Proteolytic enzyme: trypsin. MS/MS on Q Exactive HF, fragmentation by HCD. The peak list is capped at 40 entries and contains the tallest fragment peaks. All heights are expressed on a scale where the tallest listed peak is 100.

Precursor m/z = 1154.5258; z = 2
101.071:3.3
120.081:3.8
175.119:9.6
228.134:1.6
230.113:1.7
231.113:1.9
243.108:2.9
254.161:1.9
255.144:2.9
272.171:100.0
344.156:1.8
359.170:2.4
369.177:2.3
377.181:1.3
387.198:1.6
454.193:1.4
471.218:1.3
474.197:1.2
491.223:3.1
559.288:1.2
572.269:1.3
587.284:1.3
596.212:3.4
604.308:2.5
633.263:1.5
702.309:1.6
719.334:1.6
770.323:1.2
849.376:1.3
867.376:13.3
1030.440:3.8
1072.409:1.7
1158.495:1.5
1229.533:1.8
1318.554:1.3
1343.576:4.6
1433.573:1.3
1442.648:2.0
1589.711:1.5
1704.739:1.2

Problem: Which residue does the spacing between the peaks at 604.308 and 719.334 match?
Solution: The gap equals 115.026 and corresponds to aspartate (D), which has a residue mass of 115.027.

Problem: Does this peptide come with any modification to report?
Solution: No modification to report.

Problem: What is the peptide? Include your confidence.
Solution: FTQNLDFVNAQYPHMDDPR (prob. 99%)

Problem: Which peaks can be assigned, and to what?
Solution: 175.119 y1 +R; 272.171 y2 +P; 387.198 y3 +D; 633.263 y5 +MD; 770.323 y6 +H; 867.376 y7 +P; 1030.440 y8 +Y; 1158.495 y9 +Q; 1229.533 y10 +A; 1343.576 y11 +N; 1442.648 y12 +V; 1589.711 y13 +F; 1704.739 y14 +D; 377.181 b3 +FTQ; 491.223 b4 +N; 604.308 b5 +L; 719.334 b6 +D; 254.161 y2-H2O; 255.144 y2-NH3; 231.113 b2-H2O; 359.170 b3-H2O; 474.197 b4-NH3; 587.284 b5-NH3; 702.309 b6-NH3; 849.376 b7-NH3; 228.134 int NL; 230.113 int TQ; 243.108 int QN; 344.156 int TQN; 471.218 int QNLD; 596.212 int PHMDD; 101.071 imm. Q; 120.081 imm. F

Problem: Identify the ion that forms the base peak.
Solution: It is y2 at m/z 272.171: the last 2 residues (PR), charge 1+.